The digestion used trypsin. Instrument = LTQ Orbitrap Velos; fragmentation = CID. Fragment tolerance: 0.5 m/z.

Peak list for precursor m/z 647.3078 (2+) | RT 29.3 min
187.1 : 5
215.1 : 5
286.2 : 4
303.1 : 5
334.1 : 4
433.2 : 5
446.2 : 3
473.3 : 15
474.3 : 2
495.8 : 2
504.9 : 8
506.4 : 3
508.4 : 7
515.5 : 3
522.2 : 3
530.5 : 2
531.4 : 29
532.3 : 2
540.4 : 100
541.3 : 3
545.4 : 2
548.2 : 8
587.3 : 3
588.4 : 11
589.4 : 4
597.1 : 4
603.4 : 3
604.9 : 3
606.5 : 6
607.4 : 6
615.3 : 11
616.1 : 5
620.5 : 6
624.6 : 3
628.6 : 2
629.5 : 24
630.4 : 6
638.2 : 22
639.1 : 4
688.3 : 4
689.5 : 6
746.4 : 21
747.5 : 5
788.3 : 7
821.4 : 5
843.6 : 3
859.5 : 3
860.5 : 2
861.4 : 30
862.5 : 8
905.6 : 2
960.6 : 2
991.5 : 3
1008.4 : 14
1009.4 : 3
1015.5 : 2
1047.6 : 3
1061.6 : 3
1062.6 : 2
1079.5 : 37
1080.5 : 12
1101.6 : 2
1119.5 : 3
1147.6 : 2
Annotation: 303.1 -> y2 +QR, 473.3 -> y4 +GL, 588.4 -> y5 +D, 689.5 -> y6 +T, 746.4 -> y7 +G, 861.4 -> y8 +D, 1008.4 -> y9 +M[Oxidation], 504.9 -> y9^2+, 1079.5 -> y10 +A, 540.4 -> y10^2+, 215.1 -> b2 +TI, 433.2 -> b4 +AM[Oxidation], 548.2 -> b5 +D, 821.4 -> b8 +GTD, 1119.5 -> b11 +GLQ, 1061.6 -> y10-H2O, 531.4 -> y10-H2O^2+, 587.3 -> b6-H2O, 688.3 -> b7-H2O, 638.2 -> precursor-H2O^2+, 474.3 -> y4 isotope, 589.4 -> y5 isotope, 747.5 -> y7 isotope, 862.5 -> y8 isotope, 1009.4 -> y9 isotope, 1062.6 -> y10-H2O isotope, 1080.5 -> y10 isotope
Potential peptides:
  TIAM[Oxidation]DGTDGLQR: 0.99
PTMs: oxidation on M4 | Elemental formula: C51H88N16O21S | Precursor mass error: -1.6 ppm | Cleavages seen: 9 of 11 | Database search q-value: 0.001 | Observed mass: 1292.601 Da | Order taken from the database: T1-I2, G9-L10